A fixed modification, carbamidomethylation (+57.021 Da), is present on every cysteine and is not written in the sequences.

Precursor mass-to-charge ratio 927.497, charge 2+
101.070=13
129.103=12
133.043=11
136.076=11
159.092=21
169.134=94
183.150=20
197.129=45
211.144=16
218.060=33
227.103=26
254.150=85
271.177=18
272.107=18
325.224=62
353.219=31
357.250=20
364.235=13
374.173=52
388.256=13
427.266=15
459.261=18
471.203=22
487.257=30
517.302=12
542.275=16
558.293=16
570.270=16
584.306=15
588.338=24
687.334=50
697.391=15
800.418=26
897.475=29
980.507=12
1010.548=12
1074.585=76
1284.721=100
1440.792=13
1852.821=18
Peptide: GCPVGVPIPEFIAEIQK
Estimated confidence: 99%
Runners-up: -
PTMs: only the fixed ones
Bond coverage: 7 of 16
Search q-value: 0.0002
Protein: Oxidoreductase (gltA, S5ZM04)
Peaks accounted for: 101.070 [Q immonium]; 129.103 [y1-H2O]; 133.043 [C(cam) immonium]; 218.060 [b2]; 254.150 [PVG internal]; 353.219 [PVGV internal]; 374.173 [PEF internal]; 388.256 [y3]; 471.203 [b5]; 487.257 [IPEF internal]; 517.302 [y4]; 542.275 [a6]; 558.293 [PEFIA internal]; 570.270 [b6]; 584.306 [PIPEF internal]; 588.338 [y5]; 687.334 [PEFIAE internal]; 697.391 [PIPEFI internal]; 1074.585 [y9]; 1284.721 [y11]

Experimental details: Recorded for this sample: organism: Treponema pedis; material: cell pellet. Digestion of the proteins employed trypsin. The instrument used was Q Exactive.